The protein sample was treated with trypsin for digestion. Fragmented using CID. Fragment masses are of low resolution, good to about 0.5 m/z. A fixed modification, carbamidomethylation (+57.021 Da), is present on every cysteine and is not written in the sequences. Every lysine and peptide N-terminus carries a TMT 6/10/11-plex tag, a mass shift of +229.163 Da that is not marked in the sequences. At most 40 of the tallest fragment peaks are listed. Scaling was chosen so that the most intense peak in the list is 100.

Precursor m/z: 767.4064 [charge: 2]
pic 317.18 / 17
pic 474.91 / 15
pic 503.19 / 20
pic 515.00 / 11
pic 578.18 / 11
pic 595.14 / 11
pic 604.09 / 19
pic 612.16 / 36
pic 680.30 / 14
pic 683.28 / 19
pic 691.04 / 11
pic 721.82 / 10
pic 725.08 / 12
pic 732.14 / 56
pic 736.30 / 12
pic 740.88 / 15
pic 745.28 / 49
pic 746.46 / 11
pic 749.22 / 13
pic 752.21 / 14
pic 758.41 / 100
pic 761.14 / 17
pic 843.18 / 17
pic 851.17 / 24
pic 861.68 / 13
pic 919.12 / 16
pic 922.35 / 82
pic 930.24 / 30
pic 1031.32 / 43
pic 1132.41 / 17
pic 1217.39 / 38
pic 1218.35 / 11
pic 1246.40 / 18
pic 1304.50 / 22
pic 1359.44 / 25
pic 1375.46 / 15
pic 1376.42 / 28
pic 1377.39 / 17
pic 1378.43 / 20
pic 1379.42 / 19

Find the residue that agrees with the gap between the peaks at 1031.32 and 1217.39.
The match is tryptophan (W): gap 186.07, residue mass 186.08.

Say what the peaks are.
| m/z | ion |
|---|---|
| 758.41 | p-H2O²⁺ |
| 922.35 | b6 |
| 1031.32 | y9 |
| 1217.39 | y10 |
| 612.16 | y5 |
| 930.24 | y8 |
| 1359.44 | b10 |
| 851.17 | b5 |
| 503.19 | b2 |
| 604.09 | b3 |
| 683.28 | y6 |
| 1246.40 | b9 |
| 317.18 | b1 |
| 843.18 | y7 |
| 1132.41 | b8 |
| 595.14 | y5-NH3 |
| 691.04 | b4 |
| 1218.35 | y10 M+1 |
| 515.00 | y4 |

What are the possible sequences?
{"SWTSCAPLNIR": 0.99}

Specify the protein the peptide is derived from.
Influenza virus NS1A-binding protein homolog (Ivns1abp, Q920Q8), residues 491 to 501.

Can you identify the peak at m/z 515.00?
That peak, m/z 515.00, is y4: the last 4 residues (LNIR), charge 1+.

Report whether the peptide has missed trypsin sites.
There are none.

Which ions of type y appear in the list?
y4, y5, y6, y7, y8, y9 and y10.